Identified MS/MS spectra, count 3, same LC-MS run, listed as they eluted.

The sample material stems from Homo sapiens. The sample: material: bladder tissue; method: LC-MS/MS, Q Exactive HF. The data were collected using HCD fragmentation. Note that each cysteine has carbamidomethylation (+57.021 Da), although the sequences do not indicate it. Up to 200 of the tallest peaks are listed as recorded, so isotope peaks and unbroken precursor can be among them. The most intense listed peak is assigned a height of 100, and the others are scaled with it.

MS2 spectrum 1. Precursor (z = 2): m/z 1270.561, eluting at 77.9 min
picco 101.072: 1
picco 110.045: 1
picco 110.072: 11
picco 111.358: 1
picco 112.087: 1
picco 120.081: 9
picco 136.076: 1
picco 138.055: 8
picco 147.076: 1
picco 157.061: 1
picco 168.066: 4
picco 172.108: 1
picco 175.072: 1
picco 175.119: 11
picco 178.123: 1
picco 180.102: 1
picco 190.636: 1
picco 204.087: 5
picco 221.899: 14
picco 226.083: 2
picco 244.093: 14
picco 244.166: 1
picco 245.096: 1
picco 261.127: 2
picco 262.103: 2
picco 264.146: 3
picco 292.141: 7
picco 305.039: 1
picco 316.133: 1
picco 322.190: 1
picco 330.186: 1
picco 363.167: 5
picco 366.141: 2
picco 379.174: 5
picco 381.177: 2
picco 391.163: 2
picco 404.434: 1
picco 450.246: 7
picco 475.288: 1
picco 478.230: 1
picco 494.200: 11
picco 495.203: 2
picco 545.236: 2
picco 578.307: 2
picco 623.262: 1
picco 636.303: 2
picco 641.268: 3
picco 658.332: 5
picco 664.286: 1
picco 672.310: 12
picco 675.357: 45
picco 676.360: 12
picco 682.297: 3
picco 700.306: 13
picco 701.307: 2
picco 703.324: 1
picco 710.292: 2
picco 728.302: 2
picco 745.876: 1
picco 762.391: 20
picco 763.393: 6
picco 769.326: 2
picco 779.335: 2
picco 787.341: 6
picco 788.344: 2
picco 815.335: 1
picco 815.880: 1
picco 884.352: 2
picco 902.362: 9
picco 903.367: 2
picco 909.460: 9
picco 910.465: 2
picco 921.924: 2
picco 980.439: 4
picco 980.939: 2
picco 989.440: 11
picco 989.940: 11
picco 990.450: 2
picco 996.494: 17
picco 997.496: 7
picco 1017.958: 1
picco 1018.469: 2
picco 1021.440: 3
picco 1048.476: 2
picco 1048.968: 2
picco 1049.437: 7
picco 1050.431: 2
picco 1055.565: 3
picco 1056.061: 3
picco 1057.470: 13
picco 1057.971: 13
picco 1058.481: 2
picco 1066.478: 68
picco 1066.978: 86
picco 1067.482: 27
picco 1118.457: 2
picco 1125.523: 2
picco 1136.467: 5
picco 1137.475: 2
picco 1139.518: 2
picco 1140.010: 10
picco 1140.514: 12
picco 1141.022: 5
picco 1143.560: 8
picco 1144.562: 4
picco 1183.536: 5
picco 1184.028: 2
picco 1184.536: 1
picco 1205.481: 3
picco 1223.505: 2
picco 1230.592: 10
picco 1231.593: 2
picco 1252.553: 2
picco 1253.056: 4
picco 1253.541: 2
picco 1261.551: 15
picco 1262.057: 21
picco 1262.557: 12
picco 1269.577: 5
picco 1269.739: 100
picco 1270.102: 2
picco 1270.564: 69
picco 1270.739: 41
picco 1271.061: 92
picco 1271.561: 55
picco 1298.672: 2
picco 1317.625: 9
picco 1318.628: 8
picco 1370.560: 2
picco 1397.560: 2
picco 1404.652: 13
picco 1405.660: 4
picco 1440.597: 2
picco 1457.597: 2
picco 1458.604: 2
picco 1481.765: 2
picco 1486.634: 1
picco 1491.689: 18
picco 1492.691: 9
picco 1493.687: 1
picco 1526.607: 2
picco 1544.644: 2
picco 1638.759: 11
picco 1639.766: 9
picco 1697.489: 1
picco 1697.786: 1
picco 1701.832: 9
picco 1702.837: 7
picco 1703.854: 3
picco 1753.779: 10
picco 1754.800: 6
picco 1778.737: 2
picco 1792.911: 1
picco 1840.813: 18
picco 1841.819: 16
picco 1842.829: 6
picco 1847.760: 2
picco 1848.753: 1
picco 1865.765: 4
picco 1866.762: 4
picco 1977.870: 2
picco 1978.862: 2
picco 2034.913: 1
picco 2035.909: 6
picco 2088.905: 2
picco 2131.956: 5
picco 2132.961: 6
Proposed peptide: SSSFPGHSDFSSSSFSFSPGAGAFR
Conf.: almost certain, 99%
Intensity explained: 77%
Organism: Homo sapiens
Precursor neutral mass: 2539.107 Da
Matched peaks: precursor^2+i (1271.06) | y21^2+i (1066.98) | precursor^2 (1270.56) | y21^2 (1066.48) | precursor^2+2i (1271.56) | y7 (675.36) | y21^2+2i (1067.48) | precursor-18^2+i (1262.06) | y8 (762.39) | y18 (1840.81) | y15 (1491.69) | y10 (996.49) | y18+i (1841.82) | precursor-18^2 (1261.55) | b3-18 (244.09) | y14 (1404.65) | y21-18^2 (1057.47) | y21-18^2+i (1057.97) | b7 (700.31) | y22^2+i (1140.51) | precursor-18^2+2i (1262.56) | y7+i (676.36) | a7 (672.31) | y16 (1638.76) | y1 (175.12) | y19^2 (989.44) | imm H (110.07) | int PGHSD (494.20) | y19^2+i (989.94) | y22^2 (1140.01) | y17 (1753.78) | y12 (1230.59) | y13 (1317.63) | y16+i (1639.77) | y15+i (1492.69) | y9 (909.46) | b9 (902.36) | imm F (120.08) | y11 (1143.56) | y13+i (1318.63) | y4 (450.25) | b10 (1049.44) | int PGH (292.14) | y10+i (997.50) | b8 (787.34) | y8+i (763.39) | y21+i (2132.96) | y18+2i (1842.83) | y22^2+2i (1141.02) | y7-17 (658.33) | int PGHS (379.17) | b11 (1136.47) | y21 (2131.96) | y23^2 (1183.54) | y14+i (1405.66) | y11+i (1144.56) | y19-18^2 (980.44) | b18 (1865.77) | b18+i (1866.76) | int PGHSDF (641.27) | a10 (1021.44) | b7-18 (682.30) | b12-18 (1205.48) | b6-18 (545.24) | y21-18^2+2i (1058.48) | y9+i (910.47) | y20^2+i (1018.47) | b3 (262.10) | b4-18 (391.16) | y19^2+2i (990.45) | y12+i (1231.59) | b9+i (903.37) | y23^2+i (1184.03) | b11+i (1137.48) | y19-18^2+i (980.94) | b18-18 (1847.76) | b10+i (1050.43) | y19 (1977.87) | b11-18 (1118.46) | b7+i (701.31) | y6 (578.31) | y19+i (1978.86) | b15 (1544.64) | b12 (1223.51) | b14 (1397.56) | int PGHSD+i (495.20) | b15-18 (1526.61) | b17 (1778.74) | b9-18 (884.35) | b8-18 (769.33) | b8+i (788.34) | y20^2 (1017.96) | b18-18+i (1848.75) | b2-18 (157.06) | y23^2+2i (1184.54) | y20 (2034.91) | y15+2i (1493.69) | y2 (322.19) | imm R-17 (112.09) | b3-18+i (245.10) | b2 (175.07) | a2 (147.08)

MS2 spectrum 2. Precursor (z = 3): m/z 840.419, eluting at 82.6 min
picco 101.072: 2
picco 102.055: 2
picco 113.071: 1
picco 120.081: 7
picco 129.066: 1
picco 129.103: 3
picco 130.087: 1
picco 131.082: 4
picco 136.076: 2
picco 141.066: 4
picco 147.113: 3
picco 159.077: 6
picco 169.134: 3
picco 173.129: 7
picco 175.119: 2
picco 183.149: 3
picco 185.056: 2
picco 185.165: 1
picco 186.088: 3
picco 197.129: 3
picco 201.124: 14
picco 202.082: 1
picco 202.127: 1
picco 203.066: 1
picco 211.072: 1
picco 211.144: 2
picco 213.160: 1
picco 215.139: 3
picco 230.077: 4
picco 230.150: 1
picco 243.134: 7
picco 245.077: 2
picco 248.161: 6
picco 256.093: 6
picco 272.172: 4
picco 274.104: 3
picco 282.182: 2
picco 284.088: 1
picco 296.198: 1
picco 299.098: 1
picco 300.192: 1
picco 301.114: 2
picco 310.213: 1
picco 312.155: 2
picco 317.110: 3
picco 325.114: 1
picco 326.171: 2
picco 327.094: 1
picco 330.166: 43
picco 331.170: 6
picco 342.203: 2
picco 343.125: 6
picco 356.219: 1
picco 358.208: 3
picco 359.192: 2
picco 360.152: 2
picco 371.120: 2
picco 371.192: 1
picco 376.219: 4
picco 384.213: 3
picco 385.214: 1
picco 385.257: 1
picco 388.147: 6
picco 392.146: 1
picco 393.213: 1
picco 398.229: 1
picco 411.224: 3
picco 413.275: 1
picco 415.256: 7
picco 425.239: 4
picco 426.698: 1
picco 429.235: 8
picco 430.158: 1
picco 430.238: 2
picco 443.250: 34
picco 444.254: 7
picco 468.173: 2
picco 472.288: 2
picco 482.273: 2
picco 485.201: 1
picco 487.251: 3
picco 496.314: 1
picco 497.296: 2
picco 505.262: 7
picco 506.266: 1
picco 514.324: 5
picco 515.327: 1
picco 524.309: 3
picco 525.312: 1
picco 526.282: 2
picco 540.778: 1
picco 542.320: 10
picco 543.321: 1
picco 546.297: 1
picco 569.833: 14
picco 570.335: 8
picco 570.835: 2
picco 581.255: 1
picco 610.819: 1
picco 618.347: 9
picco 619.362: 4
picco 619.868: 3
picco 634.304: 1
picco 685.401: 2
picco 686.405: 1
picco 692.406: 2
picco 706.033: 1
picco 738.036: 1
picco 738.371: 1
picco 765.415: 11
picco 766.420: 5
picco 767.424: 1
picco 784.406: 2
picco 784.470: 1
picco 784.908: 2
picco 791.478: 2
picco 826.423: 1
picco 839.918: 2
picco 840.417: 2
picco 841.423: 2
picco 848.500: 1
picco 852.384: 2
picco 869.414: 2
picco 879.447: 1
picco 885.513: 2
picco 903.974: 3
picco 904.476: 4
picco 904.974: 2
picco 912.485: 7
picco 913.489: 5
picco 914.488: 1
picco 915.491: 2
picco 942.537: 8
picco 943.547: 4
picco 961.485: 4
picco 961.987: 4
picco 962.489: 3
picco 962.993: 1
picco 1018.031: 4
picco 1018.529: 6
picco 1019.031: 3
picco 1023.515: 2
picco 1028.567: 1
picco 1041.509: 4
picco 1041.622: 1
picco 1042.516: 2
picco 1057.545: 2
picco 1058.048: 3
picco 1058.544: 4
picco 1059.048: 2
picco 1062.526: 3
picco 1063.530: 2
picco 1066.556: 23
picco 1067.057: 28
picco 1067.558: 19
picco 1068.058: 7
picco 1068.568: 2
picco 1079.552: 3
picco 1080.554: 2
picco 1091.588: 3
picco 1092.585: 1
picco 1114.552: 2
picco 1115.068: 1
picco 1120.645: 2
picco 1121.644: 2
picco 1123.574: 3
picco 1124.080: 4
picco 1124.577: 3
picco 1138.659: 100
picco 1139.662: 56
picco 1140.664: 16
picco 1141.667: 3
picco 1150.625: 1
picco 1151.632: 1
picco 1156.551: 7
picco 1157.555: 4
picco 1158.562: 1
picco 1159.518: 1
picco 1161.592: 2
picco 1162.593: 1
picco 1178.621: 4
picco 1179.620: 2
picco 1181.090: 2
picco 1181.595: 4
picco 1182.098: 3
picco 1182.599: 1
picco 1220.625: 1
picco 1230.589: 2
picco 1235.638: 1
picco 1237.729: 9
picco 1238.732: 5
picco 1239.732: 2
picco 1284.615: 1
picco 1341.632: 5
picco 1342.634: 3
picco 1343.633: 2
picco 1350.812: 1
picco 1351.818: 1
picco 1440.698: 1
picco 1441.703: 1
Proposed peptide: ASDNPLDRPLVGQDEFFLEQTK
Conf.: almost certain, 99%
Intensity explained: 39%
Organism: Homo sapiens
Precursor neutral mass: 2518.235 Da
Matched peaks: y18^2+i (1067.06) | y18^2 (1066.56) | y18^2+2i (1067.56) | y6 (765.42) | y5 (618.35) | y7 (912.49) | imm F (120.08) | y18^2+3i (1068.06) | y9 (1156.55) | y4 (505.26) | b4 (388.15) | b2 (159.08) | b3-18 (256.09) | y2 (248.16) | y17^2+i (1018.53) | y11 (1341.63) | y6+i (766.42) | y7+i (913.49) | y3 (376.22) | a2 (131.08) | y20^2+i (1181.60) | y16^2+i (961.99) | y16^2 (961.49) | y17^2 (1018.03) | y19^2+i (1124.08) | y15^2+i (904.48) | b2-18 (141.07) | y9+i (1157.56) | y18-17^2+i (1058.54) | b11 (1178.62) | int SDN (317.11) | y18-17^2 (1058.05) | y11+i (1342.63) | b3 (274.10) | y15^2 (903.97) | y17^2+2i (1019.03) | y16^2+2i (962.49) | y1-18 (129.10) | y19^2 (1123.57) | b10 (1079.55) | b10-17 (1062.53) | y20^2+2i (1182.10) | y3-18 (358.21) | y4-18 (487.25) | y1 (147.11) | y19^2+2i (1124.58) | y3-17 (359.19) | b8 (869.41) | b8-17 (852.38) | b11-17 (1161.59) | y20^2 (1181.09) | imm Q (101.07) | int GQD (301.11) | b5-17 (468.17) | a4 (360.15) | b4-17 (371.12) | y8-18 (1023.52) | a8 (841.42) | y18-18^2 (1057.55) | y15^2+2i (904.97) | int PLDRPL (692.41) | precursor^3 (840.42) | int PLDR (482.27) | y18-17^2+2i (1059.05) | int PLD (326.17) | b10+i (1080.55) | b10-17+i (1063.53) | y11+2i (1343.63) | imm E (102.06) | b11+i (1179.62) | b12 (1235.64) | y20^2+3i (1182.60) | y16^2+3i (962.99) | y9+2i (1158.56) | y4+i (506.27) | y6+2i (767.42) | y12 (1440.70) | b11-17+i (1162.59) | y19-17^2 (1115.07) | a11 (1150.63) | y1-17 (130.09) | b5 (485.20) | y2-18 (230.15) | int GQDE (430.16) | int SDN-18 (299.10) | int PLV (310.21) | int LEQ (371.19) | b6-17 (581.26) | b8-17^2 (426.70) | int DEF (392.15) | y12+i (1441.70) | a11+i (1151.63) | y10 (1284.62) | y7+2i (914.49)
Likely co-fragmented peptide: SLEIVPVGTVNVSLPR (2+, m/z 840.49): y1 (175.12) | b2 (201.12) | y2 (272.17) | b3 (330.17) | y3 (385.26) | b4 (443.25) | y4 (472.29) | b5 (542.32) | y6 (685.40) | y7 (784.47) | y8 (885.51) | y9 (942.54) | y11 (1138.66) | y12 (1237.73) | y13 (1350.81)

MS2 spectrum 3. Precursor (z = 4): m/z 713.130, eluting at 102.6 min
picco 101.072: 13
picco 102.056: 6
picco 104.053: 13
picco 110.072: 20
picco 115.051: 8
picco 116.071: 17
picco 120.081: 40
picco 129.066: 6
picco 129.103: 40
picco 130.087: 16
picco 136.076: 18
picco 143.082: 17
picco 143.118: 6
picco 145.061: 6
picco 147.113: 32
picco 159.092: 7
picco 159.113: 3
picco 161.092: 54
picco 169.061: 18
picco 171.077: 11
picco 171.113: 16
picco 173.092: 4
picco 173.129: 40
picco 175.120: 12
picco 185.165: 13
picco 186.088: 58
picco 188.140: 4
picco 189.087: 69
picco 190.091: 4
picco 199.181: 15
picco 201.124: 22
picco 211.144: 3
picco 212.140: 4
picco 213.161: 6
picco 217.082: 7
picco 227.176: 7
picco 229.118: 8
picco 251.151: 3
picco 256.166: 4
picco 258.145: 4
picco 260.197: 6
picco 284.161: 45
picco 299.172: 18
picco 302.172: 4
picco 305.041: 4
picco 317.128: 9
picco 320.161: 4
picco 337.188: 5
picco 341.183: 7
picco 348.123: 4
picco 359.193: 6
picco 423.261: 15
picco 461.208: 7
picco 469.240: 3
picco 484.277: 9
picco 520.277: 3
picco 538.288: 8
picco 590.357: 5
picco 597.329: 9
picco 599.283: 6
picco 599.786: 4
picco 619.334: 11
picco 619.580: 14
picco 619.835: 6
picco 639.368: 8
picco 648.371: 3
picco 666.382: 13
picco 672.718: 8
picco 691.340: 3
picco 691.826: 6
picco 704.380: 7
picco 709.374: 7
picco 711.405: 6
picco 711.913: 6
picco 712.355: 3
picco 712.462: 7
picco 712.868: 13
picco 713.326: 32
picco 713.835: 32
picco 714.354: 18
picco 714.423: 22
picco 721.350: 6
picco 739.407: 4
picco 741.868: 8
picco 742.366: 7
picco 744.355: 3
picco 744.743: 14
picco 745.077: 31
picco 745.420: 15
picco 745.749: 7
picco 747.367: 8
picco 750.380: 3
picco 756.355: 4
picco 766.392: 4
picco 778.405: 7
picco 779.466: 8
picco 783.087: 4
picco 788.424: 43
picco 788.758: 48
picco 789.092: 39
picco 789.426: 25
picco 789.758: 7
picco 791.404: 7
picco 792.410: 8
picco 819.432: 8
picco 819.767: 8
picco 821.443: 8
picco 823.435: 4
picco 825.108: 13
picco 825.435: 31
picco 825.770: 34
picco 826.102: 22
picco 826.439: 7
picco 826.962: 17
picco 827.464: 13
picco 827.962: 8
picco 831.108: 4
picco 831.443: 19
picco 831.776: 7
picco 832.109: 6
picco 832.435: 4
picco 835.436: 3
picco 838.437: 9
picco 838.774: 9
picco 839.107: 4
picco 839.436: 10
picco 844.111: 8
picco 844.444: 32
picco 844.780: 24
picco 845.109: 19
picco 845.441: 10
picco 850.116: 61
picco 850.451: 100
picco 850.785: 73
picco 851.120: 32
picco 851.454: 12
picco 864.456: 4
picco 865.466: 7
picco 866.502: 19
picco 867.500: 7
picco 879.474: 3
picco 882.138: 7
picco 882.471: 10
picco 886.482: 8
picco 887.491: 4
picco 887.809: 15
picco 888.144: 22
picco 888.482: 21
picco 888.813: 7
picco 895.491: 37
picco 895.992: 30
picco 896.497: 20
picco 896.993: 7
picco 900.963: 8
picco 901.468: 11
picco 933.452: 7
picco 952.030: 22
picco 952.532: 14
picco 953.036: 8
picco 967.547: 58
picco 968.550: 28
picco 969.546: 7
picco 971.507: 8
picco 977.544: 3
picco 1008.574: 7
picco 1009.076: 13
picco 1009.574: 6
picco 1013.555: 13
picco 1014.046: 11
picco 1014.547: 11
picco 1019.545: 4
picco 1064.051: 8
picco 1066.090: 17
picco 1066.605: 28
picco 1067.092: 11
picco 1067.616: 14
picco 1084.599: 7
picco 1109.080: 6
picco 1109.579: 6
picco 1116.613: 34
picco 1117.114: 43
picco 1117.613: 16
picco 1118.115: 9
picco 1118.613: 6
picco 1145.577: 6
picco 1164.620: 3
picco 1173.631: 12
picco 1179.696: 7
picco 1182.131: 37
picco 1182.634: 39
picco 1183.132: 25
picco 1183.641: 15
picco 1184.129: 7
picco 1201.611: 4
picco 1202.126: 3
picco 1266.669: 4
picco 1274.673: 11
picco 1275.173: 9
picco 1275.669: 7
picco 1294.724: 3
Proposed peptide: TSIGQMTDLIHTEKDLVTSLKDYIK
Conf.: almost certain, 99%
Intensity explained: 64%
Organism: Homo sapiens
Precursor neutral mass: 2848.491 Da
Matched peaks: y22^3+i (850.45) | y22^3+2i (850.79) | b2 (189.09) | y22^3 (850.12) | y8 (967.55) | int GQ (186.09) | a2 (161.09) | y20^3+i (788.76) | b3-18 (284.16) | y19^2+i (1117.11) | y20^3 (788.42) | y1-18 (129.10) | int SI-28 (173.13) | y20^3+2i (789.09) | y20^2+i (1182.63) | y20^2 (1182.13) | y15^2 (895.49) | y19^2 (1116.61) | y22^3+3i (851.12) | y1 (147.11) | y19^3+i (745.08) | y15^2+i (895.99) | y8+i (968.55) | y20^2+2i (1183.13) | y20^3+3i (789.43) | int SI (201.12) | y16^2 (952.03) | y23^3+i (888.14) | y23^3+2i (888.48) | y15^2+2i (896.50) | imm H (110.07) | y7 (866.50) | imm Y (136.08) | int IGQ (299.17) | y18^2 (1066.09) | y14^2 (826.96) | y1-17 (130.09) | y19^2+2i (1117.61) | int IG (171.11) | y23^3 (887.81) | y20^2+3i (1183.64) | y3 (423.26) | int LI-28 (199.18) | y19^3 (744.74) | y16^2+i (952.53) | imm Q (101.07) | y5 (666.38) | y17^2+i (1009.08) | imm M (104.05) | y14^2+i (827.46) | int LV-28 (185.17) | y22^2 (1274.67) | b2-18 (171.08) | y19^2+3i (1118.12) | y15^3 (597.33) | y22^2+i (1275.17) | int GQM (317.13) | y8^2 (484.28) | y4 (538.29) | y16^2+2i (953.04) | y6 (779.47) | int DL (229.12) | y14^2+2i (827.96) | y15-18^2 (886.48) | y17^3 (672.72) | y8+2i (969.55) | y10 (1179.70) | int LI (227.18) | b4-18 (341.18) | int MTDL (461.21) | y22^2+2i (1275.67) | y23^3+3i (888.81) | y17^2 (1008.57) | int TD (217.08) | y7+i (867.50) | y15^2+3i (896.99) | int LV (213.16) | imm E (102.06) | y2 (260.20) | b4 (359.19) | y17^2+2i (1009.57) | int IG-28 (143.12) | y10^2 (590.36) | b3 (302.17) | b2+i (190.09) | y21^3 (831.11) | int MTD (348.12) | int EK (258.15) | int IH (251.15) | y5-18 (648.37) | b5-18 (469.24) | y11 (1294.72) | y4-18 (520.28)